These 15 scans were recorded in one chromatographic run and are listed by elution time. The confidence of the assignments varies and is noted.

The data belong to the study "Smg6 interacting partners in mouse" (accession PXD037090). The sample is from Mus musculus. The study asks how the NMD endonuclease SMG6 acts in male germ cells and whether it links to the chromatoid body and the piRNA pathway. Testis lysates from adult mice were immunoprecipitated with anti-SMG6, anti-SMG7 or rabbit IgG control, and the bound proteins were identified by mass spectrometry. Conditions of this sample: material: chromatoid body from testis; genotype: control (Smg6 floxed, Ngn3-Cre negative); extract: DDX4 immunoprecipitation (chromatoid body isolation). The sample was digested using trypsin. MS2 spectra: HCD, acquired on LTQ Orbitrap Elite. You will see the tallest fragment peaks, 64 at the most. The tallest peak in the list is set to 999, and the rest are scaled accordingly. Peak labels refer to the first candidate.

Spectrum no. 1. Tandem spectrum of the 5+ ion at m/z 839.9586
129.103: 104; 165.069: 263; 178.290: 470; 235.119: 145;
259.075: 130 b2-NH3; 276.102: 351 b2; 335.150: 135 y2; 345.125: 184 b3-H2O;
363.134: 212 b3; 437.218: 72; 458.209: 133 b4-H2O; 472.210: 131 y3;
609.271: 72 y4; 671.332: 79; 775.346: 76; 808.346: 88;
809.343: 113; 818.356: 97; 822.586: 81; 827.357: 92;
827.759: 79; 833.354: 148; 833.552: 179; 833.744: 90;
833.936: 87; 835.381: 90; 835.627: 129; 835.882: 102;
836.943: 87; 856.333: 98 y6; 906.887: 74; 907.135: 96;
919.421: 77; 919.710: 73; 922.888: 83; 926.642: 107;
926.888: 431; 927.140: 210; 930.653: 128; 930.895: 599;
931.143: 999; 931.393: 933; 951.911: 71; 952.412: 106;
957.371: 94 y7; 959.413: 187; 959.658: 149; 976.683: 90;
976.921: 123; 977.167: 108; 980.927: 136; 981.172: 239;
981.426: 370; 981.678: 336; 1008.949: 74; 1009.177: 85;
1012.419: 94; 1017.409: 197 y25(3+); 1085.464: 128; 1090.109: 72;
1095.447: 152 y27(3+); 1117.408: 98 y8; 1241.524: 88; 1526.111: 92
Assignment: M[Oxidation]QSLPTTHPHPHSSSRPQSHTSNQC[Carbamidomethyl]NQC[Carbamidomethyl]TC[Carbamidomethyl]SHHC[Carbamidomethyl]R
Confidence in the match: fairly high
Explained intensity: 18%

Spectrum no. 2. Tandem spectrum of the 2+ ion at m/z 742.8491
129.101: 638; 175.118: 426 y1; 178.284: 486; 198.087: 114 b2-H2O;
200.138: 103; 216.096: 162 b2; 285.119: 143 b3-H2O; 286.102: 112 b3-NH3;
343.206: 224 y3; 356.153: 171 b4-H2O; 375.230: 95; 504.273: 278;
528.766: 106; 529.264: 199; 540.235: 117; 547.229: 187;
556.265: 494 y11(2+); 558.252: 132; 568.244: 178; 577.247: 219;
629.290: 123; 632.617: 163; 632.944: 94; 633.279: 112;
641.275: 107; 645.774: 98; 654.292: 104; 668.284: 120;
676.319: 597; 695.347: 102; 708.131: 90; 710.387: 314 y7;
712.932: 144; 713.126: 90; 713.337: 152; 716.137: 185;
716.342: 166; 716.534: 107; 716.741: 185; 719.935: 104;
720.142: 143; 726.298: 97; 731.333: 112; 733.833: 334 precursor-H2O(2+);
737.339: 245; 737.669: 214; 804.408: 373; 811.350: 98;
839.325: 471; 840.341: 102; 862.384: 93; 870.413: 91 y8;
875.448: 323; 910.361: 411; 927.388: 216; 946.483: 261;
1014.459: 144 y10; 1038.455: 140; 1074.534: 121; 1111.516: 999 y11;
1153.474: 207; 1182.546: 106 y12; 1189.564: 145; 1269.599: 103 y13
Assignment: QSSAPGSC[Carbamidomethyl]PAAQPAR
Confidence in the match: high
Explained intensity: 30%

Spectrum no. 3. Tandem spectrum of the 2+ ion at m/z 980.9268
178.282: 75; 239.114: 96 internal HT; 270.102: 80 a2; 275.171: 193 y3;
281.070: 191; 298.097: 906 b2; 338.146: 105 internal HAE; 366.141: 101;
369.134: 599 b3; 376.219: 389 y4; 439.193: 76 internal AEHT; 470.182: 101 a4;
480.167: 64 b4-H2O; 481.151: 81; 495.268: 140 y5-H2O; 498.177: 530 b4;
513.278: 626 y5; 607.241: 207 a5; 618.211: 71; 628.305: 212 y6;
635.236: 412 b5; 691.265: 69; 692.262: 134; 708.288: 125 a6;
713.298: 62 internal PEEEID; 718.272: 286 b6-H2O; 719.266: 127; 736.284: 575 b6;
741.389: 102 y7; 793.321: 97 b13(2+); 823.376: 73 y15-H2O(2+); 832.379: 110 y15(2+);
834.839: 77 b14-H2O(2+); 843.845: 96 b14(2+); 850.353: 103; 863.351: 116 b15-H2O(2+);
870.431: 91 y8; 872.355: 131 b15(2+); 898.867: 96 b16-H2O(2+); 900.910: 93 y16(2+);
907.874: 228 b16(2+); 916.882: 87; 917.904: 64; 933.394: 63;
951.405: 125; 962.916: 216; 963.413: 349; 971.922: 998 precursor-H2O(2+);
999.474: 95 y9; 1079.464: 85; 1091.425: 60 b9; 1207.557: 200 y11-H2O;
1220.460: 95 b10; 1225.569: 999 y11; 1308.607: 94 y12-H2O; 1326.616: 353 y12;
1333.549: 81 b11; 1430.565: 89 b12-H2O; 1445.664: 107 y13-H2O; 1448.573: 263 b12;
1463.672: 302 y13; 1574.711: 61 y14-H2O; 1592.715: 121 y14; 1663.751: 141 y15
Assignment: C[Carbamidomethyl]HAEHTPEEEIDHTGAK
Confidence in the match: high
Explained intensity: 85%

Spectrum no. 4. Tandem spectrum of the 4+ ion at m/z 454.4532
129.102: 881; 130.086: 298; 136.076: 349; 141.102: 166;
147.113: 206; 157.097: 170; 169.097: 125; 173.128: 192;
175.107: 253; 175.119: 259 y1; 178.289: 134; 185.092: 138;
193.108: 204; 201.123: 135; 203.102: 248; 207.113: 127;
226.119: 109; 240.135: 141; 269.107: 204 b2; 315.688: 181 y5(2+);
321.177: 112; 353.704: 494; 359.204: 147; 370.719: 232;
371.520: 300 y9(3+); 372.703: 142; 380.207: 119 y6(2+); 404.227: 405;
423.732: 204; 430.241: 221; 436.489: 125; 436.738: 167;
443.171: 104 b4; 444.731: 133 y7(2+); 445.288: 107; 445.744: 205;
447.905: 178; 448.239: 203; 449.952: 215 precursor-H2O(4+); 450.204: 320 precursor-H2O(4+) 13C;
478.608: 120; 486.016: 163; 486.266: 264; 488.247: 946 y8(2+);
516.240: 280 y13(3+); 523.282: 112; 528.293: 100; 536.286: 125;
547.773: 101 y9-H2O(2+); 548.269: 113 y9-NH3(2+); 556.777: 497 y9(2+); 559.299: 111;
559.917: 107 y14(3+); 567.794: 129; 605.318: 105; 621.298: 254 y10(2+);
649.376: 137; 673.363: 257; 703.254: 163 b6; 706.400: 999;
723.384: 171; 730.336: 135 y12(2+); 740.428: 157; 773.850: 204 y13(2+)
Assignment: HMSSMEHSEEGLRER
Confidence in the match: high
Explained intensity: 32%

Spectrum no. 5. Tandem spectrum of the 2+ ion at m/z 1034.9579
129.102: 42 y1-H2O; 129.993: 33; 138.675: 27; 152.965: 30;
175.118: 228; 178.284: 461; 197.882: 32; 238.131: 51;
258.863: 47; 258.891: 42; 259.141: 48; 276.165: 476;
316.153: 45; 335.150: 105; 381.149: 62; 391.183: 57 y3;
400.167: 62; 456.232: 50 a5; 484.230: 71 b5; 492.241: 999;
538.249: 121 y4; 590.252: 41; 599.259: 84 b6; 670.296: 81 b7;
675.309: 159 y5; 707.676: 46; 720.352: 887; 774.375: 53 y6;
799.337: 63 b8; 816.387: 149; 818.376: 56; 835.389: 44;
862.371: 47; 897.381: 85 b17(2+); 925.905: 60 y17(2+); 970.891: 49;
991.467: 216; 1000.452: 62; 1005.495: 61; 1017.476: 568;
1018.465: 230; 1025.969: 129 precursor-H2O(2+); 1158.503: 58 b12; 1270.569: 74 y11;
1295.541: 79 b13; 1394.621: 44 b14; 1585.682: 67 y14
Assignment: FAAGHDAEGSQSHVHFDEK
Confidence in the match: high
Explained intensity: 21%

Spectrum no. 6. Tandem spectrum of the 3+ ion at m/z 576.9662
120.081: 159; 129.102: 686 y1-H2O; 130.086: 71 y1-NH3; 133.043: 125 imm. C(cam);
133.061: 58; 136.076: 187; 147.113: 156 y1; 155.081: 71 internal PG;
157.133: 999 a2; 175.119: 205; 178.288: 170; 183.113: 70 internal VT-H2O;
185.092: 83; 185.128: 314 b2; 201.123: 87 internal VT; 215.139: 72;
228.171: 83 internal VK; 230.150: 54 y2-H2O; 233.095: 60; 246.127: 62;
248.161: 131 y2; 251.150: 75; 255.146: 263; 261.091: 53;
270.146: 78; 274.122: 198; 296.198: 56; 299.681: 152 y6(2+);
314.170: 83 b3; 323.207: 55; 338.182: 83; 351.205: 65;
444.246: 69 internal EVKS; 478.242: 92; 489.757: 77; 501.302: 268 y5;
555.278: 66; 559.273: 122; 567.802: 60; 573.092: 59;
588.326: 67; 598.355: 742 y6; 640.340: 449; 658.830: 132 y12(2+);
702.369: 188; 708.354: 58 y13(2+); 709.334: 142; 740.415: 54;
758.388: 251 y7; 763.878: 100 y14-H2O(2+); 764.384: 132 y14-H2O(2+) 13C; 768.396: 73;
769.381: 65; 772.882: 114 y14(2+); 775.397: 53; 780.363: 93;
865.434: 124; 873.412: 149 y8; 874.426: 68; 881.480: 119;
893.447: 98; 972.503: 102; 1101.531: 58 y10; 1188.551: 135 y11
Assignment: AIEVKSEVDC[Carbamidomethyl]PPGVTK
Confidence in the match: high
Explained intensity: 56%

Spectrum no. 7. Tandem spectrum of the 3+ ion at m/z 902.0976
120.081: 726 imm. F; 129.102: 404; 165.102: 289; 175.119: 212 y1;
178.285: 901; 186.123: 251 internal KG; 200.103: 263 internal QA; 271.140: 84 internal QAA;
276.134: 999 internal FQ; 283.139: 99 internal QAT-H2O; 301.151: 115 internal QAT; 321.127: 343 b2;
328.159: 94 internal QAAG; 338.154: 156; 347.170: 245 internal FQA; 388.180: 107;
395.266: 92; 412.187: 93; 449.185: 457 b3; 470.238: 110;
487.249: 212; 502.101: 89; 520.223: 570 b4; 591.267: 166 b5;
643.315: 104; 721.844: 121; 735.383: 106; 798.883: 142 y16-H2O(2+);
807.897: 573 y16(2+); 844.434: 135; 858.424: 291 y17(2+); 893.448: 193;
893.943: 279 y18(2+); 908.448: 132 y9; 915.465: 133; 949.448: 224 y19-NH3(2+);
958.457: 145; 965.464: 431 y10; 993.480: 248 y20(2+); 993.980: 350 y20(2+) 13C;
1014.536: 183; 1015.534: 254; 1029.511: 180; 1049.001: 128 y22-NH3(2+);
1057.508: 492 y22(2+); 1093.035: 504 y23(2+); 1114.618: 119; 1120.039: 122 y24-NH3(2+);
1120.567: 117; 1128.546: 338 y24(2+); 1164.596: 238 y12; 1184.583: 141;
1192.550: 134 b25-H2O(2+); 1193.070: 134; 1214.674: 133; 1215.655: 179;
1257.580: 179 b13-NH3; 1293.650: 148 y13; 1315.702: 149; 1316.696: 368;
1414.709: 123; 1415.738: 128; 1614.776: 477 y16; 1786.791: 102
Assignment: [Acetyl]-MFQAAGAAQATPSHEAKGSSGSSTVQR
Confidence in the match: high
Explained intensity: 64%

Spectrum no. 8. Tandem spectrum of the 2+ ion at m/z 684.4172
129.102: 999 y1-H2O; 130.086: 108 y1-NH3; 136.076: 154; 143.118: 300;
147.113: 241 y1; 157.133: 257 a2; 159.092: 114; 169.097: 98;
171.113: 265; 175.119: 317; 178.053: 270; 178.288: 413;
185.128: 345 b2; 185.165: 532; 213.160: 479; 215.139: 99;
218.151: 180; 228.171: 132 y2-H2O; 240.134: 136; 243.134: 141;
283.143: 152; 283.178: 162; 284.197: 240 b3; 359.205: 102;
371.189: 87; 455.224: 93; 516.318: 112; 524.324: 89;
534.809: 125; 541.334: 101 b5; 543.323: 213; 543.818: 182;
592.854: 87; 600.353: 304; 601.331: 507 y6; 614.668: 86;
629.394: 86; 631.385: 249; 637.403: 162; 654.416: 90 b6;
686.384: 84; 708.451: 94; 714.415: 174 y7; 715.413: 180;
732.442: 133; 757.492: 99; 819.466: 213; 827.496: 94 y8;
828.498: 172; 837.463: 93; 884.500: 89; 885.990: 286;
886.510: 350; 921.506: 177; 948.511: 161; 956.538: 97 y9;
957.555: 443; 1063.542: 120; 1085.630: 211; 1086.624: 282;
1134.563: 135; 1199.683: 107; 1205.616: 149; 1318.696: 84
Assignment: ALVKEILPSGNVK
Confidence in the match: high
Explained intensity: 26%

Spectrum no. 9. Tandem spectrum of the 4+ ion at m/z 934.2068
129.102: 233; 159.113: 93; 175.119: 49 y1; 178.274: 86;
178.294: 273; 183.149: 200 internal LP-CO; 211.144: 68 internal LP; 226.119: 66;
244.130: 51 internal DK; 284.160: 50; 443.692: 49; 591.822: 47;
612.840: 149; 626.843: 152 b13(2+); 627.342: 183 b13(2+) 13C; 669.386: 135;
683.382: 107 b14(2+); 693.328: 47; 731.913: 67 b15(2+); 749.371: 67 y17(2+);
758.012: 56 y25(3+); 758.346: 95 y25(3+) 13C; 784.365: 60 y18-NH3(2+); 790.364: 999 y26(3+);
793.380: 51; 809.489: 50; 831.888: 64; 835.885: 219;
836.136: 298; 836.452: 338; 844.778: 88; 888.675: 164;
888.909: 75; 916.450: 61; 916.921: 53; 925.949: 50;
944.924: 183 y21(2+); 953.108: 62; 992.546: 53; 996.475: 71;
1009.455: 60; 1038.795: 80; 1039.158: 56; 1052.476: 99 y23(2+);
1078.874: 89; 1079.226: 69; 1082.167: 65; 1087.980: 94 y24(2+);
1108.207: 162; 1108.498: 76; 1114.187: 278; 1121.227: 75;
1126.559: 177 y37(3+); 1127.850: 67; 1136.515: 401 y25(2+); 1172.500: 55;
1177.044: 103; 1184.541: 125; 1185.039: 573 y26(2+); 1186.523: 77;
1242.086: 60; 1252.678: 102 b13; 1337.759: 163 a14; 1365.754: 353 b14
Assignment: [Acetyl]-ADKGSGGSRLPLALPPASQGC[Carbamidomethyl]SSGGSGSSAGGSGNPRPPR
Confidence in the match: low

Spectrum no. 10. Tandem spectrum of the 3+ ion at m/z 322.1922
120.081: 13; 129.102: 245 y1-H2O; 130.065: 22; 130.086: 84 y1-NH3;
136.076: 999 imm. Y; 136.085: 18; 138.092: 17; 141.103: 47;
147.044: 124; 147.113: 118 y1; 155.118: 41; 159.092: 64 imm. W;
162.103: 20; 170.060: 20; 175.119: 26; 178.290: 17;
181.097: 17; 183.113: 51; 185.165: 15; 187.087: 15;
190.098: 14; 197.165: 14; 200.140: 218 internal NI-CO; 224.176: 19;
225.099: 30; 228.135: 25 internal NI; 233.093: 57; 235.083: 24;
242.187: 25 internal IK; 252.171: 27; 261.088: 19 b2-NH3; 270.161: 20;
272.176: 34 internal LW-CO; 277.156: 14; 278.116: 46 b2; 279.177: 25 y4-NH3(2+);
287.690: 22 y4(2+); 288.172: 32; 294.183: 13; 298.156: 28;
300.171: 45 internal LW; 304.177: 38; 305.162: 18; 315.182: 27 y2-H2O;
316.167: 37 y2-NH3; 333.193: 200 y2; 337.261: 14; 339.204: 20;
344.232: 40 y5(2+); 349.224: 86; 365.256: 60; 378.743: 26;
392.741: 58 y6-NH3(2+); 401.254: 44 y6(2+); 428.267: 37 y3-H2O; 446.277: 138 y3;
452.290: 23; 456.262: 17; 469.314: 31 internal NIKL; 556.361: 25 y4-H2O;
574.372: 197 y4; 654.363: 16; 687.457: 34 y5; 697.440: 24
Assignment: YNIKLWK
Confidence in the match: high
Explained intensity: 72%

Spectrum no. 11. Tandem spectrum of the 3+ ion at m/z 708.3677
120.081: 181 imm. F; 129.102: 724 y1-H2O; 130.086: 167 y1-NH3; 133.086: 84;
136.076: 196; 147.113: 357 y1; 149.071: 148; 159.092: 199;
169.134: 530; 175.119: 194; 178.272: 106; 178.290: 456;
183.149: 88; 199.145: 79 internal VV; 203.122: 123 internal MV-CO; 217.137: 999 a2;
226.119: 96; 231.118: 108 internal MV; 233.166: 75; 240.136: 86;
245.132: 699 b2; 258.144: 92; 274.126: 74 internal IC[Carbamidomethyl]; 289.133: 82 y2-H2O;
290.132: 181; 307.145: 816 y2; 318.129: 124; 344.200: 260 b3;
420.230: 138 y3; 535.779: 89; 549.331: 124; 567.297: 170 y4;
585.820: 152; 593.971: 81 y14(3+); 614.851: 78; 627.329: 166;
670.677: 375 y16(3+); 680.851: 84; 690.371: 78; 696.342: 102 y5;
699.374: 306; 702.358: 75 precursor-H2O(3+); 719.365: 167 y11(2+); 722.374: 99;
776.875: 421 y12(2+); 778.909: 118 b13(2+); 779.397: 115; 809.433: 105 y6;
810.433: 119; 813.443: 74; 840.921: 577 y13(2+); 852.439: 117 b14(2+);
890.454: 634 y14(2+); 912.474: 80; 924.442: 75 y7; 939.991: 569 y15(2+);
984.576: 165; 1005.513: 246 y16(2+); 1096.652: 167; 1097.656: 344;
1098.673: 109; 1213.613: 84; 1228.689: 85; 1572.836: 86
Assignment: IMVVKDVEREDIEFIC[Carbamidomethyl]K
Confidence in the match: high
Explained intensity: 62%

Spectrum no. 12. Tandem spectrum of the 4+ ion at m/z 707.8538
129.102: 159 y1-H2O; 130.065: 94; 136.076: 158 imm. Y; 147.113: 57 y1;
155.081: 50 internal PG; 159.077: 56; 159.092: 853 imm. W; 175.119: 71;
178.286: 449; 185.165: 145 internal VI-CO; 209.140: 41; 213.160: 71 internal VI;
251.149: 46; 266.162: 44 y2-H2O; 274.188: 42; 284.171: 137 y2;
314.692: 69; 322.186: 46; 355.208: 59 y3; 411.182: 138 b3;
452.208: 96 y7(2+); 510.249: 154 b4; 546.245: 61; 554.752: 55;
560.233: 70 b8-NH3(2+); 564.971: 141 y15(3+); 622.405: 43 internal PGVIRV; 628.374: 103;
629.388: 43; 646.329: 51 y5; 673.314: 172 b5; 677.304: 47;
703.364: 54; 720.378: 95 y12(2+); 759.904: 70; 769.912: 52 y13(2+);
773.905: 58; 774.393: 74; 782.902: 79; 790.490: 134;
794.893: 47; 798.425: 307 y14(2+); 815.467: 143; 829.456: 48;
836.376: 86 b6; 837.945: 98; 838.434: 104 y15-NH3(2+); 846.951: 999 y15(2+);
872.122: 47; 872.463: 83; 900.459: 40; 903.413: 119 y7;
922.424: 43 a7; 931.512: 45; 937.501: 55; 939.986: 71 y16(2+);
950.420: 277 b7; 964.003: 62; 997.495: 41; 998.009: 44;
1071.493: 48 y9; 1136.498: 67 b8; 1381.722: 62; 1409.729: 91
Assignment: LC[Carbamidomethyl]HVYYNWPGVIRVPAPC[Carbamidomethyl]QYAHK
Confidence in the match: high
Explained intensity: 65%

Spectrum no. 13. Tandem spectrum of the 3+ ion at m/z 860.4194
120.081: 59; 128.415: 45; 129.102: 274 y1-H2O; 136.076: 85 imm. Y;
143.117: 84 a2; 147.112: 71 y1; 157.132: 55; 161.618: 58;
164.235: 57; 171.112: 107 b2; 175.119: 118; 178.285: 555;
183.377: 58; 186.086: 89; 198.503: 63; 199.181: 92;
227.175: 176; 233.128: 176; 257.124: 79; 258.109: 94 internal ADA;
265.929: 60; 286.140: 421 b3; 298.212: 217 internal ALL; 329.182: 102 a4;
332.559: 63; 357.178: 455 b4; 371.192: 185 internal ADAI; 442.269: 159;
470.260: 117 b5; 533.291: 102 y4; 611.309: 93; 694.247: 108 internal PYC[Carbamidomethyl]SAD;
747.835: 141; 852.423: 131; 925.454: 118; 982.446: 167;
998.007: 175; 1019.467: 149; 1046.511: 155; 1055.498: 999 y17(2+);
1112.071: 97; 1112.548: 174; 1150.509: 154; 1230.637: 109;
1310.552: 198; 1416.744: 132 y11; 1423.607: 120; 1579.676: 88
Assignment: VADAIPYC[Carbamidomethyl]SADWALLREDEKEK
Confidence in the match: fairly high
Explained intensity: 47%

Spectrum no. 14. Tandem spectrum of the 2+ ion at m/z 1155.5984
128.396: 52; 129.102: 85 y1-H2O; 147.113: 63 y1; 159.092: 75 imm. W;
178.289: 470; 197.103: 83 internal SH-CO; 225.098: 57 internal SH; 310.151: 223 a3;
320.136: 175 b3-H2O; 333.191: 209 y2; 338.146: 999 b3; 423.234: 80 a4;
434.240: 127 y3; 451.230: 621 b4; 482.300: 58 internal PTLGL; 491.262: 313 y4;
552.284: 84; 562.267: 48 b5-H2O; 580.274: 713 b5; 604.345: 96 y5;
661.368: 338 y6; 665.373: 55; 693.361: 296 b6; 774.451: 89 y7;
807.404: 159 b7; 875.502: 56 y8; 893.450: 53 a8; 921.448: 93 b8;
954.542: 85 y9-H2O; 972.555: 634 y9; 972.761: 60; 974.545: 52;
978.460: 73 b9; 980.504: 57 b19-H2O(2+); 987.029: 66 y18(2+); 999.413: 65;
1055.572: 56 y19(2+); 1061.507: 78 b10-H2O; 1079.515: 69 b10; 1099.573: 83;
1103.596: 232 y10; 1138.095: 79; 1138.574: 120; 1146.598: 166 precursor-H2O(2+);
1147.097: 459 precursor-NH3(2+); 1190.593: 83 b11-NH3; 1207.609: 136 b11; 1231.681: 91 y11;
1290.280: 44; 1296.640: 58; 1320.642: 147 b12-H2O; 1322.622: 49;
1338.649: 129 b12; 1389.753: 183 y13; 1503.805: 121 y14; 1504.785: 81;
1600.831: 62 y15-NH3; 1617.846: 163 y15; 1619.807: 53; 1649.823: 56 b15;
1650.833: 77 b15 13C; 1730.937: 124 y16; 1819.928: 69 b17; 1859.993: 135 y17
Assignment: [Acetyl]-ASHLELNNGTKMPTLGLGTWK
Confidence in the match: high
Explained intensity: 86%

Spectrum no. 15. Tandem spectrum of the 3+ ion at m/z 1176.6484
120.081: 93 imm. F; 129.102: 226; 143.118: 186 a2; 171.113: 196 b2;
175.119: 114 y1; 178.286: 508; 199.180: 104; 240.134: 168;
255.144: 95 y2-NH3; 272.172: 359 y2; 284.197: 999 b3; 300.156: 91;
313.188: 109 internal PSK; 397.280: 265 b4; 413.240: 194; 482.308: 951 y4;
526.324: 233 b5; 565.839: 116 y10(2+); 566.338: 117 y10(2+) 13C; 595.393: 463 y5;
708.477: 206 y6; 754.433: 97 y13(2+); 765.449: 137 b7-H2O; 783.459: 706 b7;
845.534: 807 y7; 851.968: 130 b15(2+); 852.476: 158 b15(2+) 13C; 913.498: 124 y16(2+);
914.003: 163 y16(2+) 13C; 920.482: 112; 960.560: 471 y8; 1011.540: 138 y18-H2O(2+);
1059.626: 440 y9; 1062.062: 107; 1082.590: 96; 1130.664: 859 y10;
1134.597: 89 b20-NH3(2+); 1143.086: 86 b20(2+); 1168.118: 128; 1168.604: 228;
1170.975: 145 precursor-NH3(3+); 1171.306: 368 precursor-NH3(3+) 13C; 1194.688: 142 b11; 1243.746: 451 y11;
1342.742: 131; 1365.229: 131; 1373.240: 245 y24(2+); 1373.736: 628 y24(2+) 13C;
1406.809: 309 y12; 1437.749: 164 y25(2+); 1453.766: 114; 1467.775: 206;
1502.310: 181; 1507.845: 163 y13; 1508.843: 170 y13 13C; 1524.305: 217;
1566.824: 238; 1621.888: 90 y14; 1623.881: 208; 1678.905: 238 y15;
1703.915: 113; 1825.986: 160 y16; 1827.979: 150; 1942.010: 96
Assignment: GIIIEKEPSKVFFVDFGNTYIAVDHLLPIPR
Confidence in the match: high
Explained intensity: 76%